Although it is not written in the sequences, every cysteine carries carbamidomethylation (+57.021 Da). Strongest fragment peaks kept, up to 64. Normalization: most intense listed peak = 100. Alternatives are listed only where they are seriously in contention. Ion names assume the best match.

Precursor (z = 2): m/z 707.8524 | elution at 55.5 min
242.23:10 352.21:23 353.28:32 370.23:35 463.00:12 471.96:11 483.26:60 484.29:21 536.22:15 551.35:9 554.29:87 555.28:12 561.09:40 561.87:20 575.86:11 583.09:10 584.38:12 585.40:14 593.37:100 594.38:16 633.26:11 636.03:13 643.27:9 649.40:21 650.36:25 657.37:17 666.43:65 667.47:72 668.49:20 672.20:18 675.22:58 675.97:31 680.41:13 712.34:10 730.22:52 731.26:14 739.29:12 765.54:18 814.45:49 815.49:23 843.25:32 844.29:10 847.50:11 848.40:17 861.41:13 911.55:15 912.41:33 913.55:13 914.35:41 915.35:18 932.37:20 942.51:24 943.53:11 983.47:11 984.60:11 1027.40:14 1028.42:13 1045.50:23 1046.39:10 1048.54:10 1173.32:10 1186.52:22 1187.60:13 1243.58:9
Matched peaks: y2 at 242.23; y3-H2O at 352.21; y3 at 370.23; y8(2+) at 471.96; y4 at 483.26; y4 iso1 at 484.29; y9(2+) or y5-H2O at 536.22; y5 at 554.29; y5 iso1 at 555.28; y6-H2O at 649.40; y6-NH3 at 650.36; y6 at 667.47; y6 iso1 at 668.49; b6-H2O at 730.22; y7 at 814.45; y7 iso1 at 815.49; b7-H2O at 843.25; b7 at 861.41; b8-H2O at 914.35; b8 at 932.37; y8 at 942.51; y8 iso1 at 943.53; b9-H2O at 1027.40; b9 at 1045.50; b9 iso1 at 1046.39; y10 at 1186.52; y10 iso1 at 1187.60; b11-NH3 at 1243.58
Suggested sequence: EVDEQM[+15.9949]LAIQSK[+8.0142] 99%
PTMs: oxidation on M6 and a heavy SILAC label on K12
Formula: C52[13C]6H99N13[15N]2O23S
Cleavages seen: 8 of 11
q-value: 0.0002
Residues the ladder does not order: E1-V2, D3-E4, S11-K12

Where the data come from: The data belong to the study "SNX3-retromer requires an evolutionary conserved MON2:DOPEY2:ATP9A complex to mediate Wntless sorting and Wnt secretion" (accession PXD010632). The sample comes from Homo sapiens. The sample: strain: RPE-1; material: cell lysate; extract: GFP nanotrap immunoprecipitation; silac channels: GFP (light), GFP-SNX3 (medium), GFP-SNX12 (heavy). Cleaved with trypsin. Recorded with CID fragmentation (instrument: LTQ Orbitrap Velos). Fragment masses are of low resolution, good to about 0.5 m/z.